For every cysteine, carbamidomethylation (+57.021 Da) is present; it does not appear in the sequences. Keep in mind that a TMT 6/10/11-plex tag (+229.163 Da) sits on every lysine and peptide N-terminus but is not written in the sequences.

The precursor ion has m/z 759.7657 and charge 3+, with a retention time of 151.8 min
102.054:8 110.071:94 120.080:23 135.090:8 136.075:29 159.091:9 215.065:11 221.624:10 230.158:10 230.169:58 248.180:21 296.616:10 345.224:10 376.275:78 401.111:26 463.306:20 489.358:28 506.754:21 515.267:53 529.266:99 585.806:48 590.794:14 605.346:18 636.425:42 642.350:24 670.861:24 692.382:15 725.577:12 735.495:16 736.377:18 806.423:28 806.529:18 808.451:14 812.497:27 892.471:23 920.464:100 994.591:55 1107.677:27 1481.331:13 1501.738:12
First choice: FDLSNNHLLGMAVFLK, probability 0.99
Theoretical neutral mass: 2276.2757 Da
Precursor error: -0.2 ppm
Share of listed intensity explained: 71%
Bonds covered: 13 of 15
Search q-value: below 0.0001
Organism: Felis catus
Residues whose order the peaks leave open: F1-L3
Interpreted peaks: {"y1": 376.275, "y2": 489.358, "y3": 636.425, "y4": 735.495, "y5": 806.529, "y7": 994.591, "y8": 1107.677, "b3": 605.346, "b4": 692.382, "b5": 806.423, "b6": 920.464, "b7^2": 529.266, "b8^2": 585.806, "b9^2": 642.350, "b10^2": 670.861, "b11^2": 736.377, "a6": 892.471, "imm H": 110.071, "imm F": 120.080, "cleaved tag": 230.169}

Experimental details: The sample analysed here came from Felis catus. Sample conditions: material: kidney cortex. Proteins were subjected to digestion with trypsin. The experiment used Orbitrap Fusion Lumos as its mass spectrometer.